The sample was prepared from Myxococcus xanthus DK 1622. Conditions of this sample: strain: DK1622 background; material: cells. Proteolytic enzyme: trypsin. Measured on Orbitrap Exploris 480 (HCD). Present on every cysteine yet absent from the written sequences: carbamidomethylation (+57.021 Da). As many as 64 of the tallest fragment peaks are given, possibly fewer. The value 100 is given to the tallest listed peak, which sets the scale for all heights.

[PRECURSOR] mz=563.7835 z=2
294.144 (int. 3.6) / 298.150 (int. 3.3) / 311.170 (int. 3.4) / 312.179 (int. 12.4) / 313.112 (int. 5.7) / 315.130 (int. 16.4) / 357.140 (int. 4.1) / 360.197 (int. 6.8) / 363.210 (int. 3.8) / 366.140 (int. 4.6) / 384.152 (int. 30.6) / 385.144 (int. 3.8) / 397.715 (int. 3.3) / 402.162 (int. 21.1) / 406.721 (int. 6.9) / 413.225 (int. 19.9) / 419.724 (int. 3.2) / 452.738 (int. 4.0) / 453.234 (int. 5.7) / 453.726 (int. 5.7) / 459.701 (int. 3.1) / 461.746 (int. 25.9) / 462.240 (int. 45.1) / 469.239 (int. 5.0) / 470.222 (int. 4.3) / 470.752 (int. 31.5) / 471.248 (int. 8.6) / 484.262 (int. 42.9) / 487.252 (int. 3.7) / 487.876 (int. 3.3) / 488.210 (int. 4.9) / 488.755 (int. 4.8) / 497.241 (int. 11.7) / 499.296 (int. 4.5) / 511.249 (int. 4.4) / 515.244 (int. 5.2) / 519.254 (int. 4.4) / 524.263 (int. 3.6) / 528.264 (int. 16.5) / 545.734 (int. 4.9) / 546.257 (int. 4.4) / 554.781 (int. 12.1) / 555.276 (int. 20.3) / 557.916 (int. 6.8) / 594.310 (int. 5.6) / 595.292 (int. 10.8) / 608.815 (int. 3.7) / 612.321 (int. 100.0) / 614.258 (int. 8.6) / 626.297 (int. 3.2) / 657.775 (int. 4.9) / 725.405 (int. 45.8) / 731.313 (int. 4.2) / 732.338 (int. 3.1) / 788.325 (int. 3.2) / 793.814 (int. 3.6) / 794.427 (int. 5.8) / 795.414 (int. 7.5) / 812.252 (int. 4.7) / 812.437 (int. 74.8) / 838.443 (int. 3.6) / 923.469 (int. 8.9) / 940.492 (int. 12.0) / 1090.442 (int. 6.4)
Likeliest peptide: ADQSIQATHR
Certainty: secure, 99%
Formula: C45H75N17O17 | Calculated mass: 1125.5527 Da | Error: -0.2 ppm | Source protein: Methyl-accepting chemotaxis protein (MCP) signaling domain (MXAN_3453, Q1D6S3) | Location: 599-608 | Neutral mass: 1125.552 Da | Specificity: one end was not made by the enzyme
Ions assigned:
ion	m/z
y2	312.179
y3	413.225
y4	484.262
y5	612.321
y6	725.405
y6(2+)	363.210
y7	812.437
y7(2+)	406.721
y8	940.492
y8(2+)	470.752
y9(2+)	528.264
b3	315.130
b4	402.162
b5	515.244
y5-H2O	594.310
y5-NH3	595.292
y5-NH3(2+)	298.150
y7-H2O	794.427
y7-NH3	795.414
y7-H2O(2+)	397.715
y8-NH3	923.469
y8-H2O(2+)	461.746
y8-NH3(2+)	462.240
y9-H2O(2+)	519.254
b4-H2O	384.152
a5	487.252
parent-H2O(2+)	554.781
parent-NH3(2+)	555.276